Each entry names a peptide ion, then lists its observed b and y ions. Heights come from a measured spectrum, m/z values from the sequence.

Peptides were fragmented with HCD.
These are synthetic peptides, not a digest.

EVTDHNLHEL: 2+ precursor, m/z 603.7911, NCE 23
229.118, 0.13 = b2
261.145, 0.05 = y2
381.698, 0.07 = y6²⁺
398.203, 0.14 = y3
439.212, 0.03 = y7²⁺
445.193, 0.04 = b4
473.723, 0.37 = b8²⁺
489.736, 0.45 = y8²⁺
511.287, 0.03 = y4
538.244, 1.00 = b9²⁺
539.270, 0.10 = y9²⁺
582.252, 0.07 = b5
625.330, 0.06 = y5
696.295, 0.04 = b6
762.389, 0.11 = y6
809.379, 0.16 = b7
877.416, 0.08 = y7
946.438, 0.22 = b8
978.464, 0.38 = y8

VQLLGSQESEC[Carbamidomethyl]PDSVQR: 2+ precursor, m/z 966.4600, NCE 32
175.119, 0.10 = y1
228.134, 1.00 = b2
303.178, 0.13 = y2
341.218, 0.62 = b3
402.246, 0.05 = y3
454.302, 0.04 = b4
489.278, 0.38 = y4
511.324, 0.02 = b5
598.356, 0.02 = b6
604.305, 0.03 = y5
701.358, 0.43 = y6
726.414, 0.01 = b7
796.354, 0.02 = y14²⁺
855.457, 0.02 = b8
861.388, 0.27 = y7
990.431, 0.11 = y8
1077.463, 0.31 = y9
1206.505, 0.21 = y10
1334.564, 0.11 = y11
1421.596, 0.15 = y12
1478.618, 0.50 = y13
1591.702, 0.18 = y14
1704.786, 0.09 = y15

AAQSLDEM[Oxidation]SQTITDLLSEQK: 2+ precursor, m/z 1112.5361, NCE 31
143.081, 0.16 = b2
147.113, 0.10 = y1
271.140, 0.25 = b3
275.171, 0.27 = y2
358.172, 0.29 = b4
404.214, 0.14 = y3
471.256, 0.08 = b5
491.246, 1.00 = y4
586.283, 0.12 = b6
604.330, 0.49 = y5
715.326, 0.09 = b7
717.414, 0.40 = y6
832.441, 0.26 = y7
862.361, 0.07 = b8
933.489, 0.66 = y8
1041.499, 0.01 = y18²⁺
1046.573, 0.25 = y9
1147.620, 0.36 = y10
1178.499, 0.03 = b11
1275.679, 0.09 = y11
1362.711, 0.27 = y12
1509.746, 0.09 = y13
1638.789, 0.08 = y14
1753.816, 0.14 = y15
1866.900, 0.03 = y16
1953.932, 0.02 = y17

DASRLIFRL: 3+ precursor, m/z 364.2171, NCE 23
187.071, 0.06 = b2
288.203, 0.01 = y2
409.274, 0.03 = y6²⁺
430.204, 0.03 = b4
435.271, 0.34 = y3
452.790, 1.00 = y7²⁺
488.309, 0.24 = y8²⁺
543.289, 0.06 = b5
548.355, 0.05 = y4
661.440, 0.02 = y5

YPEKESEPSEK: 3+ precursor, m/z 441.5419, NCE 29
147.113, 0.20 = y1
230.624, 0.13 = y4²⁺
261.123, 0.02 = b2
276.155, 0.05 = y2
363.187, 0.11 = y3
460.240, 0.52 = y4
467.230, 0.17 = y8²⁺
531.751, 0.11 = y9²⁺
580.278, 1.00 = y10²⁺
589.283, 0.02 = y5
676.315, 0.14 = y6
805.357, 0.14 = y7
863.378, 0.02 = b7
933.452, 0.14 = y8
1062.495, 0.05 = y9

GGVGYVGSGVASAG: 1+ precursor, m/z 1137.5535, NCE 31
234.108, 0.13 = y3
271.140, 0.42 = b4
305.146, 0.25 = y4
434.203, 1.00 = b5
533.272, 0.63 = b6
590.293, 0.13 = b7
605.289, 0.39 = y8
677.325, 0.21 = b8
704.357, 0.30 = y9
734.347, 0.53 = b9
833.415, 0.35 = b10
904.452, 0.36 = b11

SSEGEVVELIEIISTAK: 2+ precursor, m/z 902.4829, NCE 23
147.113, 0.04 = y1
175.071, 0.02 = b2
218.150, 0.03 = y2
304.114, 0.03 = b3
319.198, 0.07 = y3
361.135, 0.03 = b4
406.230, 0.44 = y4
490.178, 0.31 = b5
519.314, 0.19 = y5
589.246, 0.44 = b6
632.398, 0.19 = y6
688.315, 0.26 = b7
761.440, 0.41 = y7
815.451, 0.07 = y15²⁺
817.357, 0.17 = b8
874.524, 0.57 = y8
930.441, 0.22 = b9
987.608, 0.42 = y9
1043.526, 0.17 = b10
1116.651, 0.83 = y10
1172.568, 0.08 = b11
1215.719, 1.00 = y11
1285.652, 0.07 = b12
1314.788, 0.43 = y12
1398.736, 0.07 = b13
1443.830, 0.03 = y13
1500.852, 0.11 = y14

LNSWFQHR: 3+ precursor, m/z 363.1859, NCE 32
156.593, 0.02 = y2²⁺
175.119, 0.64 = y1
228.134, 0.05 = b2
294.156, 0.05 = y4²⁺
312.178, 0.28 = y2
387.196, 0.04 = y5²⁺
440.236, 0.42 = y3
587.305, 1.00 = y4
773.384, 0.19 = y5
860.416, 0.04 = y6

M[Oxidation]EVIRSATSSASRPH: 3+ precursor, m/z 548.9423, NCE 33
156.077, 0.09 = y1
248.635, 0.03 = y4²⁺
253.130, 0.13 = y2
277.085, 0.32 = b2
284.154, 0.15 = y5²⁺
323.173, 0.04 = b5²⁺
327.670, 0.22 = y6²⁺
366.689, 0.09 = b6²⁺
371.186, 0.21 = y7²⁺
376.154, 0.28 = b3
402.208, 0.14 = b7²⁺
409.231, 0.05 = y3
421.709, 0.07 = y8²⁺
452.731, 0.10 = b8²⁺
489.238, 0.04 = b4
496.263, 0.52 = y4
567.300, 0.52 = y5
578.794, 0.24 = y11²⁺
635.337, 0.76 = y12²⁺
645.339, 0.02 = b5
654.332, 0.49 = y6
684.871, 1.00 = y13²⁺
696.849, 0.04 = b13²⁺
732.371, 0.04 = b6
741.364, 0.45 = y7
745.375, 0.05 = b14²⁺
749.392, 0.36 = y14²⁺
803.408, 0.10 = b7
842.411, 0.13 = y8
904.456, 0.06 = b8
913.449, 0.02 = y9
991.488, 0.03 = b9
1000.481, 0.02 = y10
1078.520, 0.01 = b10

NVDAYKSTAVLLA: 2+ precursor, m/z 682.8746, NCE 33
203.139, 1.00 = y2
214.119, 0.63 = b2
316.223, 0.10 = y3
329.146, 0.24 = b3
400.183, 0.34 = b4
440.214, 0.02 = b8²⁺
475.733, 0.11 = b9²⁺
525.267, 0.08 = b10²⁺
563.246, 0.25 = b5
581.809, 0.03 = b11²⁺
691.341, 0.11 = b6
778.373, 0.07 = b7
802.503, 0.03 = y8
879.421, 0.08 = b8
950.458, 0.73 = b9
1049.526, 0.94 = b10
1151.631, 0.07 = y11
1162.610, 0.46 = b11